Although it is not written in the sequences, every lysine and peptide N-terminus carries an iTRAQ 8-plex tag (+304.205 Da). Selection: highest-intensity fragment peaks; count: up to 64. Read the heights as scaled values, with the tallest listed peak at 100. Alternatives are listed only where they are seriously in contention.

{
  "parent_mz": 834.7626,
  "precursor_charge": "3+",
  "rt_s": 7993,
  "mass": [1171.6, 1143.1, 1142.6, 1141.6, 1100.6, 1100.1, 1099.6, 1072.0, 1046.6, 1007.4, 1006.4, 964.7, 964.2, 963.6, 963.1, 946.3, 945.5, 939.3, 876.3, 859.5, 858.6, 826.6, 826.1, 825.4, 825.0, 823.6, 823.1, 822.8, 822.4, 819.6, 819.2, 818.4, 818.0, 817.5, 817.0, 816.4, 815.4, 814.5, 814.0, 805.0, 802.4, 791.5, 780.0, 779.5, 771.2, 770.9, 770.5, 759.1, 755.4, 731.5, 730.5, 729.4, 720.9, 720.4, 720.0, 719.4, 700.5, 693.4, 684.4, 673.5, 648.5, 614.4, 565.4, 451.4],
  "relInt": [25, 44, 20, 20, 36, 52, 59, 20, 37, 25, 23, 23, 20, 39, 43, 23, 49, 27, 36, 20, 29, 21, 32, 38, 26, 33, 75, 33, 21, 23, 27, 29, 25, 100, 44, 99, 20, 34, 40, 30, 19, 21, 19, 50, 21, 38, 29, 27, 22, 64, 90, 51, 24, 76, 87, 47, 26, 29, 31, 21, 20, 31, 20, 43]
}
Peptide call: MATYLTGELTATSEDYK
Match probability: 0.99
PTMs: only the fixed ones
Monoisotopic mass: 2501.2821 Da
Precursor mass error: -6.4 ppm
Explained intensity: 26%
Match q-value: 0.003
From protein: Biogenesis of lysosome-related organelles complex-1 subunit 2 (Bloc1s2, Q32WR5)
Location: 48-64
Organism: Rattus norvegicus
Precursor neutral mass: 2501.266 Da
Order not fixed by the main ion series: M1-E8, L9-T10
Explained peaks:
  451.4 y(1)
  614.4 y(2)
  729.4 y(3)
  858.6 y(4)
  945.5 y(5)
  1046.6 y(6)
  1171.6 b(8)
  693.4 b(10)++
  779.5 b(12)++
  823.1 b(13)++
  720.0 b(11)-H2O++
  770.5 b(12)-H2O++
  814.0 b(13)-H2O++
  859.5 y(4) M+1

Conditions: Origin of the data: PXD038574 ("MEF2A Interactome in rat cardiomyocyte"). Source organism: Rattus norvegicus. Affinity purification of Flag-tagged MEF2A from primary neonatal rat cardiomyocytes was used to define the MEF2A interactome. Sample conditions: strain: Sprague Dawley; material: primary neonatal cardiomyocytes; treatment: anti-Flag immunoprecipitation; medium: DMEM/F12 with 10% fetal bovine serum; mixed conditions: 3 Flag-MEF2A transfected and 3 non-transfected control IPs. The sample was digested using trypsin. For these measurements the instrument was Orbitrap Fusion and fragmentation was done by CID. The fragment scans are low resolution (about ±0.5 m/z).